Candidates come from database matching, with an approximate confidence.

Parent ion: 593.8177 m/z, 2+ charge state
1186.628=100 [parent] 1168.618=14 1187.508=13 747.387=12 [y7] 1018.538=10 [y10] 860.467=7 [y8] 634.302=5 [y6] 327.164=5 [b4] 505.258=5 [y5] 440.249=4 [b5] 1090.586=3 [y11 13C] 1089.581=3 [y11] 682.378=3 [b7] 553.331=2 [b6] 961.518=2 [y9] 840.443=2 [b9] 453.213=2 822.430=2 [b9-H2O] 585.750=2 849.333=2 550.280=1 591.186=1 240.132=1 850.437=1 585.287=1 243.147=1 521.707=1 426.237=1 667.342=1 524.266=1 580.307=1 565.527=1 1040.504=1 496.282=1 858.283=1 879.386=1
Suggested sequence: PAGTLLESAAEK - 99%
Calculated monoisotopic mass: 1185.6241 Da
Share of listed intensity explained: 77%
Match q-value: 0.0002
Protein match: Dihydroorotase, multifunctional complex type (Amuc_0111, B2ULR2)
Location: 33-44
Neutral mass: 1185.621 Da
Termini: one end was not made by the enzyme
Order not fixed by the main ion series: S8-A9, A10-K12

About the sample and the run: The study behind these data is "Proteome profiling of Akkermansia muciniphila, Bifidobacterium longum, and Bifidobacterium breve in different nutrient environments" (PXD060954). The sample was prepared from Akkermansia muciniphila ATCC BAA-835. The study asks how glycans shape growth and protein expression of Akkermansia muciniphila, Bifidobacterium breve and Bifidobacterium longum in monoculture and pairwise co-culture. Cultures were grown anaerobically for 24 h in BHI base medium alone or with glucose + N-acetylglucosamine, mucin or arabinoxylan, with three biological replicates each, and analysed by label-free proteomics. Recorded for this sample: strain: ATCC BAA-835; treatment: monoculture; medium: BHI base medium; material: cell pellet; time: 24 h. The peptides come from proteins digested with trypsin. Instrument of acquisition: timsTOF Pro.